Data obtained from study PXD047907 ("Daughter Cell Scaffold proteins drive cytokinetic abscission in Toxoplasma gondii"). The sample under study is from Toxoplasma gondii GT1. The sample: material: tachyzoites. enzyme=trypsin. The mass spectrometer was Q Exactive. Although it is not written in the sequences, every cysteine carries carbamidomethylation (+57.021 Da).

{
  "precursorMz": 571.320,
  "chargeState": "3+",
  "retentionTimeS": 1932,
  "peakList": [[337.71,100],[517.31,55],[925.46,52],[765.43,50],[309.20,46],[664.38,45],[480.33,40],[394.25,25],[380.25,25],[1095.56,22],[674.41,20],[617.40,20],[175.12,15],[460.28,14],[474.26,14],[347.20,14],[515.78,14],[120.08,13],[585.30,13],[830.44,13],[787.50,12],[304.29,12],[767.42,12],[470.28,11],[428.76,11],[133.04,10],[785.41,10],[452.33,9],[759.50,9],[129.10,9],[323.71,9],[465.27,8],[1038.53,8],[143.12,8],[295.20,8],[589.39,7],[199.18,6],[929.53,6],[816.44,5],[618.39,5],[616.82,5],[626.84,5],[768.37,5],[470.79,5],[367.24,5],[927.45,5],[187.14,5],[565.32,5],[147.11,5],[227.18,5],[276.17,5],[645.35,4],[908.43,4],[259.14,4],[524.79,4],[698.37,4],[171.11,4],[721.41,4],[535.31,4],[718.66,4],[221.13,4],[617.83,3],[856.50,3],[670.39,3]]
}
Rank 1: RPILHGLCTFGIATR (0.99)
Backbone bonds with an ion: 12 of 14
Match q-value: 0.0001
Protein match: MaoC family domain-containing protein (TGGT1_229140, S7V249)
Organism: Toxoplasma gondii
Residues the ladder does not order: R1-I3
Assignments: 120.08 is immonium F; 133.04 is immonium C(cam); 143.12 is int(GL-CO); 171.11 is int(GL); 175.12 is y1; 199.18 is int(IL-CO); 227.18 is int(IL); 259.14 is y2-NH3; 276.17 is y2; 309.20 is b5++; 337.71 is b6++; 347.20 is y3; 367.24 is b3; 394.25 is b7++; 452.33 is a4; 465.27 is b8-H2O++; 474.26 is b8++; 480.33 is b4; 515.78 is b9-H2O++; 517.31 is y5; 524.79 is b9++; 565.32 is prec-H2O+++; 616.82 is y11++; 617.83 is b11-H2O++; 626.84 is b11++; 664.38 is y6; 674.41 is b6; 759.50 is a7; 765.43 is y7; 787.50 is b7; 908.43 is y8-NH3; 925.46 is y8; 1095.56 is y10